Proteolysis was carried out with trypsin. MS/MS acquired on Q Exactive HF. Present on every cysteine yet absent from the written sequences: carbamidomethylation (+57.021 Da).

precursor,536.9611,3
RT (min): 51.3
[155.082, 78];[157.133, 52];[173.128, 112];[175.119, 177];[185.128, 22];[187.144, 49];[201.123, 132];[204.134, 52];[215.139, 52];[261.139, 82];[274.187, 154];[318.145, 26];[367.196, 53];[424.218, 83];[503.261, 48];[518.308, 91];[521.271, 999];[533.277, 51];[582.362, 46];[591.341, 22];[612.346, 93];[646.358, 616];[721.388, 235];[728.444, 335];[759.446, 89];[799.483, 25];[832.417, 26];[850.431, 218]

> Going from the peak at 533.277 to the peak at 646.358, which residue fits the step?
The residue matching the gap of 113.081 is leucine or isoleucine (L/I), residue mass 113.084.

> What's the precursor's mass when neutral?
That works out to 1607.861 Da: (m/z − 1.00728) × 3.

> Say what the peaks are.
204.134 → y2 +GK
367.196 → y3 +Y
424.218 → y4 +G
521.271 → y5 +P
261.139 → y5++
721.388 → y7 +SL
850.431 → y8 +E
533.277 → b5
646.358 → b6 +L
759.446 → b7 +I
832.417 → y8-H2O
582.362 → b6-CH4SO
155.082 → internal PG
157.133 → internal AL-CO
173.128 → internal SL-CO
185.128 → internal AL
201.123 → internal SL
318.145 → internal PGY

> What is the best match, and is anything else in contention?
M(+15.99)KVSALIESLPGYGK, probability 99%

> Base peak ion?
The ion y5 accounts for m/z 521.271: the last 5 residues (PGYGK), charge 1+.

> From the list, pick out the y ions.
y2, y3, y4, y5, y7 and y8.

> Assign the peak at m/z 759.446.
m/z 759.446 = b7; the first 7 residues (MKVSALI), charge 1+.

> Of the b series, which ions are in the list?
b5, b6 and b7.